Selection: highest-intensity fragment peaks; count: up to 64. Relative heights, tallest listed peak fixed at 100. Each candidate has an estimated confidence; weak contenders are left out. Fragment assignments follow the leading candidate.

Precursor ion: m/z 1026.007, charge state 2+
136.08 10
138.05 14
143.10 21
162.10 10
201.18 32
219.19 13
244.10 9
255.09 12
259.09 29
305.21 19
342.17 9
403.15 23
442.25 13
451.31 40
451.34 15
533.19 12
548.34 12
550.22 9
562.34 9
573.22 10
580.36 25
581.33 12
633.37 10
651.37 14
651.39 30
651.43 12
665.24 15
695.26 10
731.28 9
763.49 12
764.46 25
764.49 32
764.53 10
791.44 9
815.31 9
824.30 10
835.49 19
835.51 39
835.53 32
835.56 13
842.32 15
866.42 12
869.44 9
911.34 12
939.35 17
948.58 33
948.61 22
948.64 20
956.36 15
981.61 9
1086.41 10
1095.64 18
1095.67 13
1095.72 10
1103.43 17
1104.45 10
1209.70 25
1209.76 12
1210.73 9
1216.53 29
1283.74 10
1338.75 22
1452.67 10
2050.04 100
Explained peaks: 451.31: y1 | 835.51: y5 | 764.49: y4 | 651.39: y3 | 1216.53: b10 | 580.36: y2 | 1209.70: y8 | 403.15: b4-18 | 948.61: y6 | 1338.75: y9 | 939.35: b8-17 | 1103.43: b9 | 956.36: b8 | 842.32: b7 | 1095.67: y7 | 548.34: y7^2+ | 633.37: y3-18 | 136.08: imm. Y | 695.26: b6-18 | 824.30: b7-18 | 1104.45: b9 13C | 1086.41: b9-17 | 550.22: b5 | 562.34: y2-18
Best candidate: FSGEEYENFIALAEK[+304.2054]
P(correct): 0.99
PTMs: an iTRAQ 8-plex tag on K15 | Chemical formula: C87[13C]7H139N20[15N]O30 | Calculated monoisotopic mass: 2050.0202 Da | Explained intensity: 40% | Backbone bonds with an ion: 10 of 14 | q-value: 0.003 | Source protein: Protein disulfide-isomerase (Ahy_A07g033739, A0A445C9Y8) | Residues: 175-189 | Protein's organism: Arachis hypogaea | Precursor neutral mass: 2049.999 Da

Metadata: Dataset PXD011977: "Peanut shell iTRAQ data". Taxon: Arachis hypogaea. Experimental condition: run type: fraction series; material: shell; extract: high-pH reversed-phase peptide fraction; itraq channels: mixed treatment conditions. The sample was digested using trypsin. The peptides were measured on TripleTOF 5600.